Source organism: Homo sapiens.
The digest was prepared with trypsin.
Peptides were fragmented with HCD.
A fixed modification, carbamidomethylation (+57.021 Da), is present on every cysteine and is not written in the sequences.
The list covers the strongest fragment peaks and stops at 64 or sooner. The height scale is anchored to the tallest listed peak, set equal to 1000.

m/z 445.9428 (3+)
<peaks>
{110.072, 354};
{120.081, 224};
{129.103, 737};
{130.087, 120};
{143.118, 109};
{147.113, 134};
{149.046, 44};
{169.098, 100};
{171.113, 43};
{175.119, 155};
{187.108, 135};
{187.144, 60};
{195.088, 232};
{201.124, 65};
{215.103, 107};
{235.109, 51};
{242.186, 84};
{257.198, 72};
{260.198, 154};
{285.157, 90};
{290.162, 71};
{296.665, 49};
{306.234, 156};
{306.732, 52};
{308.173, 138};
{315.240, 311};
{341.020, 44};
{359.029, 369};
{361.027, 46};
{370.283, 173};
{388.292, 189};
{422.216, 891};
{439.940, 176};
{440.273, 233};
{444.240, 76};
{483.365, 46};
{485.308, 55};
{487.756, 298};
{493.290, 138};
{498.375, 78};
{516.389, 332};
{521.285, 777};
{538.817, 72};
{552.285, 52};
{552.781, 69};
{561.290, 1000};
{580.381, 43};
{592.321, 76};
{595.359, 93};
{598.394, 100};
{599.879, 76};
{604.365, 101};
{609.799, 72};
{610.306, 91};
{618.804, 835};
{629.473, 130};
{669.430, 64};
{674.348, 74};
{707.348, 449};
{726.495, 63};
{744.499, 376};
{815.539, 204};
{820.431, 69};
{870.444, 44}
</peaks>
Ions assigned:
| m/z | ion |
|---|---|
| 147.113 | y1 |
| 260.198 | y2 |
| 388.292 | y3 |
| 516.389 | y4 |
| 629.473 | y5 |
| 315.240 | y5(2+) |
| 744.499 | y6 |
| 815.539 | y7 |
| 599.879 | y11(2+) |
| 195.088 | b2 |
| 308.173 | b3 |
| 422.216 | b4 |
| 521.285 | b5 |
| 592.321 | b6 |
| 296.665 | b6(2+) |
| 707.348 | b7 |
| 820.431 | b8 |
| 538.817 | b10(2+) |
| 595.359 | b11(2+) |
| 129.103 | y1-18 |
| 130.087 | y1-17 |
| 242.186 | y2-18 |
| 370.283 | y3-18 |
| 498.375 | y4-18 |
| 726.495 | y6-18 |
| 290.162 | b3-18 |
| 493.290 | a5 |
| 439.940 | p-18(3+) |
| 143.118 | GI-28 internal |
| 171.113 | GI internal |
| 257.198 | KK internal |
| 285.157 | GIN internal |
| 483.365 | IKKL internal |
| 485.308 | DIKK internal |
| 110.072 | H immonium |
| 440.273 | p-18(3+)+i |
Top candidate: HGINVADIKKLK, very high
Modified residues: none
Chemical formula: C60H106N18O16
Monoisotopic mass: 1334.8034 Da
Mass error: +2.4 ppm
Bonds covered: 11 of 11
Organism: Homo sapiens
Observed mass: 1334.807 Da